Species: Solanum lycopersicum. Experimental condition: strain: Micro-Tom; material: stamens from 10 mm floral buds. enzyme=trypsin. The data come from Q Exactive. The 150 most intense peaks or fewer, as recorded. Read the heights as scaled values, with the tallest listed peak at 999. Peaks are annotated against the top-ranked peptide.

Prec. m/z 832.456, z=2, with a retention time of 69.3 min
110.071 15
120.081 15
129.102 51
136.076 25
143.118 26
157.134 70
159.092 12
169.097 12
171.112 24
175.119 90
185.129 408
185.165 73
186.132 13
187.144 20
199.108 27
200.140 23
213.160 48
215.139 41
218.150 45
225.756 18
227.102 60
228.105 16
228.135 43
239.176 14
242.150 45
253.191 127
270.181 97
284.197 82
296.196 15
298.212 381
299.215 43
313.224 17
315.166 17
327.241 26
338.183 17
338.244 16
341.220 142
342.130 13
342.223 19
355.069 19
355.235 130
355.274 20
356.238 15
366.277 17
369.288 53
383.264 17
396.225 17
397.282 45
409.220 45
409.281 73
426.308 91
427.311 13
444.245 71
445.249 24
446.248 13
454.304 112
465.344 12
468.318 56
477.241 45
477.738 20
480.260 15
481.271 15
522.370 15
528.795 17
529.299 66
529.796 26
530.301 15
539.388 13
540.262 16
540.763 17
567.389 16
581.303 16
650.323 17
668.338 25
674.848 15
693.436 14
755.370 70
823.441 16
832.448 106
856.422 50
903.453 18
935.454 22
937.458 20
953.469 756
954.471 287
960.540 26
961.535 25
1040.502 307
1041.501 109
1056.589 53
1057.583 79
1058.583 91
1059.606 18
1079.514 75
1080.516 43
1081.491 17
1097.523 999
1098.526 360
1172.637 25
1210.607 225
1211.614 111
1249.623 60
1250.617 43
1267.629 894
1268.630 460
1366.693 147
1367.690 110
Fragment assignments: 136.076 Imm-Y | 143.118 int(GL-CO) | 157.134 a(2) | 171.112 int(GL) | 175.119 y(1) | 185.129 b(2) | 185.165 int(LV-CO) | 186.132 b(2) 13C | 199.108 int(PT) | 213.160 int(LV) | 228.135 int(GLG) | 270.181 int(LVG) | 284.197 int(ALV) | 298.212 b(3) | 299.215 b(3) 13C | 315.166 int(GLGS) | 338.183 y(2) | 341.220 int(ALVG) | 342.223 int(ALVG) 13C | 369.288 a(4) | 383.264 int(LVGL) | 397.282 b(4) | 409.220 y(3) | 426.308 a(5) | 427.311 a(5) 13C | 454.304 b(5) | 477.241 y(9)++ | 477.738 y(9)++ 13C | 480.260 y(4) | 539.388 a(6) | 540.262 y(11)-H2O++ | 540.763 y(11)-H2O++ 13C | 567.389 b(6) | 581.303 y(5) | 650.323 y(6)-H2O | 668.338 y(6) | 674.848 y(14)-H2O++ | 693.436 b(8)-H2O | 755.370 y(7) | 856.422 y(8) | 935.454 y(9)-H2O | 953.469 y(9) | 954.471 y(9) 13C | 1040.502 y(10) | 1041.501 y(10) 13C | 1079.514 y(11)-H2O | 1080.516 y(11)-H2O 13C | 1097.523 y(11) | 1098.526 y(11) 13C | 1210.607 y(12) | 1211.614 y(12) 13C | 1249.623 y(13)-H2O | 1250.617 y(13)-H2O 13C | 1267.629 y(13) | 1268.630 y(13) 13C | 1366.693 y(14) | 1367.690 y(14) 13C
Proposed peptides:
1) IALVGLGSPTSSTAAYR, 99%
Modifications: none
Molecular formula: C73H122N20O24
Monoisotopic mass: 1662.8941 Da
Intensity explained: 81%
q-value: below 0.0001
Species: Solanum lycopersicum
Measured neutral mass: 1662.897 Da
Order taken from the database: I1-A2